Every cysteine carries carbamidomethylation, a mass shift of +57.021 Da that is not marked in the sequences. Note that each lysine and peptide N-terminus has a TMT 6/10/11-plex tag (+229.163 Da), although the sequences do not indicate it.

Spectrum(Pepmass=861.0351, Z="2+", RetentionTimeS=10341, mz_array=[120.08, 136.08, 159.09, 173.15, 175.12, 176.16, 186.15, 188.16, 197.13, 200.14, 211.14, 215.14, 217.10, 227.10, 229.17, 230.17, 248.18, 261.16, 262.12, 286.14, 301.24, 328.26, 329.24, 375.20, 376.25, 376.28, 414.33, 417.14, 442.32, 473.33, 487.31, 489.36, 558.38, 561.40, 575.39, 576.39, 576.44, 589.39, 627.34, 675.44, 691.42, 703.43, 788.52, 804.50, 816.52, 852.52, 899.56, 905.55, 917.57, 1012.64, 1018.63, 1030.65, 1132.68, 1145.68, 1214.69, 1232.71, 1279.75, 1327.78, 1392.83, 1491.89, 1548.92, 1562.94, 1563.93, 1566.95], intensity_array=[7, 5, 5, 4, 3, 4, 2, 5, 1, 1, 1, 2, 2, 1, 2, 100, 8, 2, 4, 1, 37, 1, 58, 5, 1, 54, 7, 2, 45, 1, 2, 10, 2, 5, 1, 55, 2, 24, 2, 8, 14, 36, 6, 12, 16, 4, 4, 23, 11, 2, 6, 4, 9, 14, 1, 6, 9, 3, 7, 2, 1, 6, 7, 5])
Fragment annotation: imm F = 120.08, internal IT-H2O = 197.13, internal IT = 215.14, cleaved tag = 230.17, internal LF = 261.16, internal FN = 262.12, a1 = 301.24, b1 = 329.24, internal LFN = 375.20, y1 = 376.28, a2 = 414.33, b2 = 442.32, y2 = 489.36, y3-H2O = 558.38, a3 = 561.40, y3 = 576.39, b3 = 589.39, a4 = 675.44, y4 = 691.42, b4 = 703.43, a5 = 788.52, y5 = 804.50, b5 = 816.52, p-NH3²⁺ = 852.52, b6-H2O = 899.56, y6 = 905.55, b6 = 917.57, b7-H2O = 1012.64, y7 = 1018.63, b7 = 1030.65, y8 = 1132.68, b8 = 1145.68, b9-H2O = 1214.69, b9 = 1232.71, y9 = 1279.75, b10-H2O = 1327.78, y10 = 1392.83
Candidate: VLFNITLDSIK (confidence 99%)
Mass error: +0.9 ppm | Backbone bonds with an ion: 10 of 10 | From protein: Chaperone Ric-8A (RIC8A, Q9NPQ8) | Position in protein: 227-237 | Organism: Homo sapiens

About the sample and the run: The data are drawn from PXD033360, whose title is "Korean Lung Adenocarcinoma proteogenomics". The sample derives from Homo sapiens. Sample conditions: material: lung tissue; clinical group: never-smoker lung adenocarcinoma without EGFR or ALK alteration; extract: tryptic peptides, high-pH reversed-phase fraction, global proteome; fraction: 6. Protein digestion was performed with trypsin. The measurements used Q Exactive as the mass spectrometer and HCD for fragmentation.